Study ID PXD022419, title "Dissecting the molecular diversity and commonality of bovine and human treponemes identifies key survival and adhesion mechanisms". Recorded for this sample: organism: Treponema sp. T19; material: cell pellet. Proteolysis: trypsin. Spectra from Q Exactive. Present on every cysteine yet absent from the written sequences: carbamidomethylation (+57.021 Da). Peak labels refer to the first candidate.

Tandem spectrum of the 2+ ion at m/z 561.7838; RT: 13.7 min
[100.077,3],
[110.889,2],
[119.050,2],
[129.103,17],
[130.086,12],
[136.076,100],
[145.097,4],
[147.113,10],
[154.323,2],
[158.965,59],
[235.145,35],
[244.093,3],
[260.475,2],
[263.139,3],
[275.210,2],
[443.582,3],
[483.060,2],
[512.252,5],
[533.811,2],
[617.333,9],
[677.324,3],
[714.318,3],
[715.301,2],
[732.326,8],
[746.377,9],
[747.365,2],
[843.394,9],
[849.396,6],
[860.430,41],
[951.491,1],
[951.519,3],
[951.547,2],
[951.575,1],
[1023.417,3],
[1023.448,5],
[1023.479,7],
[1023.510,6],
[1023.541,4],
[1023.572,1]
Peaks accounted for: 136.076 is Imm-Y, 860.430 is y7, 235.145 is a2, 129.103 is y1-H2O, 130.086 is y1-NH3, 147.113 is y1, 746.377 is y6, 843.394 is y7-NH3, 617.333 is y5, 1023.479 is y8, 512.252 is y8 2+, 263.139 is b2, 244.093 is internal-NE
Match: VYNENRAEK
P(correct): 99%
Mods: none; Calculated monoisotopic mass: 1121.5465 Da; Precursor error: +5.8 ppm; Backbone bonds with an ion: 5 of 8; From protein: Benzoyl-CoA reductase, subunit C (HMPREF9195_01437, A0AA87NRR8); Measured neutral mass: 1121.553 Da; Residues the ladder does not order: N5-E8